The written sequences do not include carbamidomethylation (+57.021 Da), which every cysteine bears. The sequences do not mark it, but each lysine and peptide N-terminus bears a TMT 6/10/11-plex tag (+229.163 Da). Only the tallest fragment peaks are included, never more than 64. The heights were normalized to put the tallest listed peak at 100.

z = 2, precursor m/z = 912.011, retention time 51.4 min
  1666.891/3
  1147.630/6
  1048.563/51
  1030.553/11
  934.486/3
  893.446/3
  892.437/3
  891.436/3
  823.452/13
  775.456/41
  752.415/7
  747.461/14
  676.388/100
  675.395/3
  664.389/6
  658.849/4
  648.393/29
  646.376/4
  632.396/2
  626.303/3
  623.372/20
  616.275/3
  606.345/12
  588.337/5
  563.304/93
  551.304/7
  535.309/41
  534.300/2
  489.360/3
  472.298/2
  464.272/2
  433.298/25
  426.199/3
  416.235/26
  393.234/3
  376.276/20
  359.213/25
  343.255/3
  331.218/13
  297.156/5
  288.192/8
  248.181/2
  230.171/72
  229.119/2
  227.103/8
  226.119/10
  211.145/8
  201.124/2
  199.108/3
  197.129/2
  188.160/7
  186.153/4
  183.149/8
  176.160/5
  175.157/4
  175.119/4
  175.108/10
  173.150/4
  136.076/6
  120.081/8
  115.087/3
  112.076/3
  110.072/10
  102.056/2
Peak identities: 102.056: imm(E), 120.081: imm(F), 197.129: internal-VP, 226.119: internal-PQ, 230.171: tag ion, 297.156: internal-PQA, 331.218: a1, 359.213: b1, 376.276: y1, 416.235: b2, 426.199: internal-PQAE, 433.298: y2, 535.309: a3, 563.304: b3, 606.345: y3-NH3, 616.275: internal-PQAEW(+3.99), 623.372: y3, 648.393: a4, 676.388: b4, 747.461: a5, 752.415: y4, 775.456: b5, 823.452: y5, 934.486: y6-NH3, 1030.553: y7-H2O, 1048.563: y7, 1147.630: y8
Call: EGFLVPQAEW(+3.99)GK
Assignment confidence: 0.90
Calculated monoisotopic mass: 1822.0031 Da
Matched intensity: 80%
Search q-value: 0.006
Species: Mus musculus
Precursor neutral mass: 1822.007 Da
Residues whose order the peaks leave open: P6-Q7

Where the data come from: organism=Mus musculus. Recorded for this sample: strain: C57BL/6 background; material: tibialis anterior muscle; health: mixed: healthy and Duchenne muscular dystrophy models; multiplexed genotypes: wild type, mdx, mdx52 (3 mice each); fraction: IEF fraction 48. The protein sample was treated with trypsin for digestion. The spectra come from Q Exactive, and fragmentation was by HCD.